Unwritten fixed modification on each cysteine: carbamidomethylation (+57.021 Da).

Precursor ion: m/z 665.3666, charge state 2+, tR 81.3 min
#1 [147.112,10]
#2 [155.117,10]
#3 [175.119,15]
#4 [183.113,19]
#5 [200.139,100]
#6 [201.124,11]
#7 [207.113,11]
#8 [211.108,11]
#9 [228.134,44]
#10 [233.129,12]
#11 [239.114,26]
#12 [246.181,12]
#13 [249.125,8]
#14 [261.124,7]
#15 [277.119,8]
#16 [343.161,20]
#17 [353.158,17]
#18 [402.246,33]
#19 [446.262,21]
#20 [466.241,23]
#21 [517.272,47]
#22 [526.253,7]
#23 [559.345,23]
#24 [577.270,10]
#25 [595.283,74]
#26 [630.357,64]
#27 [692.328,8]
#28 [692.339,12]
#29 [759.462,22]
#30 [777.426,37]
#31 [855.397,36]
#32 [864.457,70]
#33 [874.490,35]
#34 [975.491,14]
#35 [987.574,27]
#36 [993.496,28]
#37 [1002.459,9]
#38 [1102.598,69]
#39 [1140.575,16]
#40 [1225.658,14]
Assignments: 147.11 = y1 | 246.18 = y2 | 446.26 = y4 | 559.35 = y5 | 759.46 = y7 | 874.49 = y8 | 987.57 = y9 | 1102.60 = y10 | 228.13 = b2 | 343.16 = b3 | 211.11 = b2-NH3 | 200.14 = a2
Putative IDs:
1) NLDLDSIIAEVK, 99%
Mods: none | Theoretical neutral mass: 1328.7187 Da | Explained intensity: 38% | Precursor neutral mass: 1328.719 Da | Order not fixed by the main ion series: N1-L2, S6-I7, A9-E10

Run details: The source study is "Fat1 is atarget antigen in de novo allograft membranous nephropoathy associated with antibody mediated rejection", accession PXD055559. In terms of species, the sample is from Homo sapiens. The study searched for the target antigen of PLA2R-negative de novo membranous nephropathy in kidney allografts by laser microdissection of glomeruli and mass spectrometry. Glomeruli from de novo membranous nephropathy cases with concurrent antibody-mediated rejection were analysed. Glomeruli laser-microdissected from 10 µm FFPE kidney sections, heat-extracted, trypsin-digested; nanoLC-ESI-MS/MS on Q Exactive or Orbitrap Exploris 480 with Ultimate 3000 RSLCnano, data-dependent acquisition, label-free. The sample: material: kidney allograft glomeruli (laser-microdissected, FFPE). The proteins were cleaved with trypsin.